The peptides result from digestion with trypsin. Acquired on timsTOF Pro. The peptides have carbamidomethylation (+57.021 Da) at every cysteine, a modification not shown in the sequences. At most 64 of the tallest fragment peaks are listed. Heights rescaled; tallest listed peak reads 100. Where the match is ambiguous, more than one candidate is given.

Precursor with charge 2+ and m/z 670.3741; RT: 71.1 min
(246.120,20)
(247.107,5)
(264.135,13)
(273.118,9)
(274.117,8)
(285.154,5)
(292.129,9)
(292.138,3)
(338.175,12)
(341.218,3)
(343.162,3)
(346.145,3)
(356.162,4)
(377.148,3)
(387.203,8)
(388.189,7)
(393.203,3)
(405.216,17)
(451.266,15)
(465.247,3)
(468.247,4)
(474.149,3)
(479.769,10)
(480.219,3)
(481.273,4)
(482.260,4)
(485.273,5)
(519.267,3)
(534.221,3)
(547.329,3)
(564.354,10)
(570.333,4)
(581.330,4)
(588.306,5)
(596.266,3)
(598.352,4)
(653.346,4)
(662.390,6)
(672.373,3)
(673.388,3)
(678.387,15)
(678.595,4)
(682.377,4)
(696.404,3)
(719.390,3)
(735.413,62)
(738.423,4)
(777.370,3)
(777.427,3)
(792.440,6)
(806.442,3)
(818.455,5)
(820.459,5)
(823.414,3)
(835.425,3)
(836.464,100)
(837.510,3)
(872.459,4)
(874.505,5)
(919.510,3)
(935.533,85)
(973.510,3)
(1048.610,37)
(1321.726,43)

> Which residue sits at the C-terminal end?
That is arginine (R).

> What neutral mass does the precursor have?
Subtract 1.00728 from the m/z and multiply the result by 2: 1338.734 Da.

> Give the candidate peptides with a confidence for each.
{"QYIVTGNLLYR": "very high, 99%"}

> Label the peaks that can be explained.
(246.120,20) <unknown>
(247.107,5) <unknown>
(264.135,13) <a2>
(273.118,9) <int. TGN>
(274.117,8) <b2-H2O>
(285.154,5) <int. GNL>
(292.129,9) <b2>
(292.138,3) <unknown>
(338.175,12) <unknown>
(341.218,3) <int. NLL>
(343.162,3) <unknown>
(346.145,3) <unknown>
(356.162,4) <unknown>
(377.148,3) <unknown>
(387.203,8) <b3-H2O>
(388.189,7) <b3-NH3>
(393.203,3) <unknown>
(405.216,17) <b3>
(451.266,15) <y3>
(465.247,3) <unknown>
(468.247,4) <unknown>
(474.149,3) <unknown>
(479.769,10) <unknown>
(480.219,3) <unknown>
(481.273,4) <unknown>
(482.260,4) <unknown>
(485.273,5) <unknown>
(519.267,3) <unknown>
(534.221,3) <unknown>
(547.329,3) <y4-NH3>
(564.354,10) <y4>
(570.333,4) <unknown>
(581.330,4) <unknown>
(588.306,5) <b5-NH3>
(596.266,3) <unknown>
(598.352,4) <unknown>
(653.346,4) <unknown>
(662.390,6) <unknown>
(672.373,3) <unknown>
(673.388,3) <unknown>
(678.387,15) <y5>
(678.595,4) <unknown>
(682.377,4) <unknown>
(696.404,3) <unknown>
(719.390,3) <unknown>
(735.413,62) <y6>
(738.423,4) <unknown>
(777.370,3) <unknown>
(777.427,3) <unknown>
(792.440,6) <unknown>
(806.442,3) <unknown>
(818.455,5) <y7-H2O>
(820.459,5) <unknown>
(823.414,3) <unknown>
(835.425,3) <unknown>
(836.464,100) <y7>
(837.510,3) <unknown>
(872.459,4) <b8-NH3>
(874.505,5) <unknown>
(919.510,3) <unknown>
(935.533,85) <y8>
(973.510,3) <unknown>
(1048.610,37) <y9>
(1321.726,43) <unknown>